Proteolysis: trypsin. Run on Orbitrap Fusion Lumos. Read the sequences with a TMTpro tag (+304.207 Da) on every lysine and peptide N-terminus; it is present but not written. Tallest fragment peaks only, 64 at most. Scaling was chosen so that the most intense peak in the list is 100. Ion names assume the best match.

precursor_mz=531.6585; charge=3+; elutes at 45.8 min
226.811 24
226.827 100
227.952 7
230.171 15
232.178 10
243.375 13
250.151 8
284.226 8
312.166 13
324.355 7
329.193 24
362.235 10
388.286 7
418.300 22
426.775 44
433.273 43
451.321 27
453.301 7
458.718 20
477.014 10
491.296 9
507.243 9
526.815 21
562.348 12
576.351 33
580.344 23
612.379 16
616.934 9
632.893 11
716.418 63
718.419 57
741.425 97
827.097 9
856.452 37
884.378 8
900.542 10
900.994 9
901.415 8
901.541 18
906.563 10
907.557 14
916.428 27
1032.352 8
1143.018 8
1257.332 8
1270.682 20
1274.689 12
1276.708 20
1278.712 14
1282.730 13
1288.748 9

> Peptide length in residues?
Length: 9 residues.

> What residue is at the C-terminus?
Arginine, R.

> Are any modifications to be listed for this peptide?
Yes. Modification(s): deamidation on N2.

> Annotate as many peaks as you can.
  329.193 y3
  612.379 y6
  741.425 y7
  856.452 y8
  426.775 b2++
  491.296 b3++
  526.815 b4++
  576.351 b5++
  632.893 b6++
  312.166 y3-NH3

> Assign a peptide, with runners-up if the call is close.
KN[Deamidated]EAVLPGR
Posterior probability: 99%

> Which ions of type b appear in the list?
b2, b3, b4, b5 and b6.

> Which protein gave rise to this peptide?
Phosphate-binding protein (pstS, Q6MMH3), residues 232 to 240.

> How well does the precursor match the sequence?
The mass error is -0.4 ppm, as the calculated m/z is 531.6587.

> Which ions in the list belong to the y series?
y3, y6, y7 and y8.